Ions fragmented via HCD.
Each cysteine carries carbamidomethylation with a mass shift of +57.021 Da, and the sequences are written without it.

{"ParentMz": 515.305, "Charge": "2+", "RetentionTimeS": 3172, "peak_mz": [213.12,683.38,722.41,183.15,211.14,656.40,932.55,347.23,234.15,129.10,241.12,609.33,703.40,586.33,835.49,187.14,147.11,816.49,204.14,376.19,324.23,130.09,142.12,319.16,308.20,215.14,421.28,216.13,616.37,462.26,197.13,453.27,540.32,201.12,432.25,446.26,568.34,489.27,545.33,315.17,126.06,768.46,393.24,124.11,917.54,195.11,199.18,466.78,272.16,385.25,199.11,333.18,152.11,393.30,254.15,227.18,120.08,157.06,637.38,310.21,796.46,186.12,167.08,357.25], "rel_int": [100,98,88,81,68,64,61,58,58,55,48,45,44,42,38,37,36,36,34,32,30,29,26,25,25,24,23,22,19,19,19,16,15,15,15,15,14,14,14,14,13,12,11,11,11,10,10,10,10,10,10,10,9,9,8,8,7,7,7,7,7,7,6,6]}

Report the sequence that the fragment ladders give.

The neutral mass is 1028.595 Da for the 2+ precursor at m/z 515.305.

Starting from water plus a proton (19.018), the y series reads from the C-terminus:
y1 147.11: +128.09 = K
y2 234.15: +87.04 = S
y3 347.23: +113.08 = L/I
y4 462.26: +115.03 = D
y5 609.33: +147.07 = F
y6 722.41: +113.08 = L/I
y7 835.49: +113.08 = L/I
y8 932.55: +97.06 = P
What remains between the final y ion and the whole peptide (MH+)? 97.05 = P

Start at 1.007 (a proton) and follow the b series from the N-terminus:
b2 195.11: +194.10 = maybe P + P
b3 308.20: +113.09 = L/I
b4 421.28: +113.08 = L/I
b6 683.38: +262.10 = a gap that fits D + F, or M + M (order open)
b7 796.46: +113.08 = L/I
Last b ion to MH+ minus water: 215.13 = a gap that fits K + S (order open)

Assigned peptide PPLLFDISK, theoretical mass 1028.591 Da. The steps do not tell L from I, so the letters chosen there are not shown by the ladders.

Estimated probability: 0.99
Assigned peaks: 120.08 [Imm-F], 129.10 [y1-H2O], 130.09 [y1-NH3], 147.11 [y1], 195.11 [b2], 216.13 [y2-H2O], 234.15 [y2], 308.20 [b3], 324.23 [int(PLL)], 347.23 [y3], 376.19 [int(LFD)], 421.28 [b4], 462.26 [y4], 466.78 [y8++], 489.27 [int(LLFD)], 586.33 [int(PLLFD)], 609.33 [y5], 683.38 [b6], 722.41 [y6], 768.46 [a7], 796.46 [b7], 835.49 [y7], 932.55 [y8]